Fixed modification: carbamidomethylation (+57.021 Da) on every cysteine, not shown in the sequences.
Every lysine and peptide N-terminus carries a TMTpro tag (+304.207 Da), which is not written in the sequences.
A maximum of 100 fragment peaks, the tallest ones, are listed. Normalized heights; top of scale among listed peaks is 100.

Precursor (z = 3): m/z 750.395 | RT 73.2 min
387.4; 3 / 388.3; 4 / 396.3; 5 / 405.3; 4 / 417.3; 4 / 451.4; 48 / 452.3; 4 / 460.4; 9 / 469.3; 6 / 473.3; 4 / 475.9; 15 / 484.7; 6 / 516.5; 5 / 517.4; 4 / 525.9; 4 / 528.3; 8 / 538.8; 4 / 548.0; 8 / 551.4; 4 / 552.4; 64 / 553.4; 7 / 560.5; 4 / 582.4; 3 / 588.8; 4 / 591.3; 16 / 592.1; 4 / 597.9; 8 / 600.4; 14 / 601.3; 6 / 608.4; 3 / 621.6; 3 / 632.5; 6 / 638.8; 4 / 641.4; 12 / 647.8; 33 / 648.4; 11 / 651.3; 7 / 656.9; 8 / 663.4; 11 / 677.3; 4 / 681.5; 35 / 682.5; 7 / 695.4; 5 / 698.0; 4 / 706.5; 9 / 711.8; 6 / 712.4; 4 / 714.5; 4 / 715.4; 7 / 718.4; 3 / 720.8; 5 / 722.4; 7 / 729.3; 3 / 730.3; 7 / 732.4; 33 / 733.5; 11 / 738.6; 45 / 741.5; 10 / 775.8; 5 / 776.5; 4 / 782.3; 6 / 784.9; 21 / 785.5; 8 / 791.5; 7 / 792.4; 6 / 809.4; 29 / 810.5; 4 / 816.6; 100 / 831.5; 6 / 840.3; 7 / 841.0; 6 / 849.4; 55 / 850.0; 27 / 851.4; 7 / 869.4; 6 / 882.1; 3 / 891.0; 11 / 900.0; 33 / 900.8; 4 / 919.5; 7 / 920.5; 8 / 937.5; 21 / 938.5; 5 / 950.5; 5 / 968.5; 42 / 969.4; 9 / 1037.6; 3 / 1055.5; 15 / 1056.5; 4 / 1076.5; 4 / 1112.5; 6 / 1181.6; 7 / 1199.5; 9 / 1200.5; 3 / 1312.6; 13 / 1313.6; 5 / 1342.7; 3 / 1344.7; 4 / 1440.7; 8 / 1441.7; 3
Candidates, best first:
1. STDSSSVSGSLQQETK, 99%
Modifications: only the fixed ones
Calculated mass: 2248.1680 Da
Explained intensity: 55%
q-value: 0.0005
Residues whose order the peaks leave open: S1-D3
Ion assignments: y1 (451.4), y2 (552.4), y3 (681.5), y4 (809.4), y5 (937.5), y8^2 (597.9), y9^2 (641.4), b3 (608.4), b4 (695.4), b5 (782.3), b6 (869.4), b7 (968.5), b8 (1055.5), b9 (1112.5), b10 (1199.5), b10^2 (600.4), b11 (1312.6), b12 (1440.7), b13^2 (784.9), b14^2 (849.4), b15^2 (900.0), y3-H2O (663.4), y4-H2O (791.5), y5-H2O (919.5), b4-H2O (677.3), b6-H2O (851.4), b7-H2O (950.5), b10-H2O (1181.6), b10-H2O^2 (591.3), b11-H2O^2 (647.8), b15-H2O^2 (891.0), y5-NH3 or y15-H2O^2 (920.5), y1+i (452.3), y2+i (553.4), y3+i (682.5), y4+i (810.5), y5+i (938.5), b7+i (969.4), b8+i (1056.5), b10+i (1200.5), b11+i (1313.6), b12+i (1441.7)

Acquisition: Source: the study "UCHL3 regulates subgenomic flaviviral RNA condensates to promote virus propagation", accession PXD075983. Origin (species): Homo sapiens. Proteins were subjected to digestion with trypsin. Mass spectrometer Q Exactive HF, fragmentation CID. Fragment m/z values are accurate only to about 0.5.